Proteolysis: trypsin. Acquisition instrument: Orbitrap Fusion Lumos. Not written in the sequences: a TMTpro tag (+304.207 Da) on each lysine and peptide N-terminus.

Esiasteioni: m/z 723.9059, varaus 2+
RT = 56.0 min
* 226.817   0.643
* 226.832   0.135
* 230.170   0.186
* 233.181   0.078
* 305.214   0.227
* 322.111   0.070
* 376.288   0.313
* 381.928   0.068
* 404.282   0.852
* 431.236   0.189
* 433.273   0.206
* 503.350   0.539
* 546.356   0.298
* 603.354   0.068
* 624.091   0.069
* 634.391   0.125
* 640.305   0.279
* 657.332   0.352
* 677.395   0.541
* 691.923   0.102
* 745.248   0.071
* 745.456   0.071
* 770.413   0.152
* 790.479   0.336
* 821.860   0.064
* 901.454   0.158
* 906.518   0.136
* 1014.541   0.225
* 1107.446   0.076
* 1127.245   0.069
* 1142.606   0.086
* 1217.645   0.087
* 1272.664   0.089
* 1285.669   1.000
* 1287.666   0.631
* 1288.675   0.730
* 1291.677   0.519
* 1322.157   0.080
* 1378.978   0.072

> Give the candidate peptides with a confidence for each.
QLMIPEQQR (prob. 0.99)

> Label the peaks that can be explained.
431.24 -> y_3; 657.33 -> y_5; 770.41 -> y_6; 901.45 -> y_7; 1014.54 -> y_8; 433.27 -> b_1; 546.36 -> b_2; 677.40 -> b_3; 790.48 -> b_4; 640.31 -> y_5-NH3; 305.21 -> cleaved tag

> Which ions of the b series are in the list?
b1, b2, b3 and b4.

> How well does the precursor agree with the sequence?
The m/z should be 723.9065 in theory, so the error is -0.9 ppm.

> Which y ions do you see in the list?
y3, y5, y6, y7 and y8.

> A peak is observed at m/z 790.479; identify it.
m/z 790.479, ion b_4, the first 4 residues (QLMI), charge 1+.